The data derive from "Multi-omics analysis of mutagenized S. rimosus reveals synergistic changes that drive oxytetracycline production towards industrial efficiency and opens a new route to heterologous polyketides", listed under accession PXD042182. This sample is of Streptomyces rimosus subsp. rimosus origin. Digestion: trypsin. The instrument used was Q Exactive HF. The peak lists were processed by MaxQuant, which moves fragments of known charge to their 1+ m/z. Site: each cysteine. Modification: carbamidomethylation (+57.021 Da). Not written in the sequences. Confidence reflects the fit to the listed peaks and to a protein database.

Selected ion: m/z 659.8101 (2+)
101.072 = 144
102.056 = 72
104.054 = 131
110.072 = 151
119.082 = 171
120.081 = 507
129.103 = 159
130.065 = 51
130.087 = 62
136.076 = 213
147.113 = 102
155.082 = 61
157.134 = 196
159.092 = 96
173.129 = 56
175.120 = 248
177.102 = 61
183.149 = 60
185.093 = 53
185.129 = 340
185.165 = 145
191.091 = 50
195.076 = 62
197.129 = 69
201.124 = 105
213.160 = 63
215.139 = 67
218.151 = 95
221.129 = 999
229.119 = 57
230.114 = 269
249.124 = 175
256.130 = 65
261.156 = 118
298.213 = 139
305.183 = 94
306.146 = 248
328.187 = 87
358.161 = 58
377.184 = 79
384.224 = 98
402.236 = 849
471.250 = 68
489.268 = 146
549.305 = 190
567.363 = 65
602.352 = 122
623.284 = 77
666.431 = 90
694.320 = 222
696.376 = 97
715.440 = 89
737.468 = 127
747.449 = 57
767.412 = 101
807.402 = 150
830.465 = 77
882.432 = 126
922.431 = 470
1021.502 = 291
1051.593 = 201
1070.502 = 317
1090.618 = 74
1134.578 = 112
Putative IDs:
#1 TFGMDAFFPSAK [99%]
Elemental formula: C62H87N13O17S | Theoretical neutral mass: 1317.6064 Da | Mass error: -0.5 ppm | Explained intensity: 45% | Cleavages seen: 10 of 11 | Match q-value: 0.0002 | Protein: Pyruvate dehydrogenase E1 component (aceE1, A0ABY3Z6V9) | Location: 542-553 | Taxon: Streptomyces rimosus | Neutral mass: 1317.606 Da | Residues the ladder does not order: T1-F2
Matched peaks: 147.113 y1, 218.151 y2, 305.183 y3, 402.236 y4, 549.305 y5, 696.376 y6, 767.412 y7, 882.432 y8, 1070.502 y10, 249.124 b2, 306.146 b3, 129.103 y1-H2O, 130.087 y1-NH3, 201.124 y2-NH3, 384.224 y4-H2O, 221.129 a2, 185.093 int. PS, 256.130 int. PSA, 104.054 imm(M), 120.081 imm(F)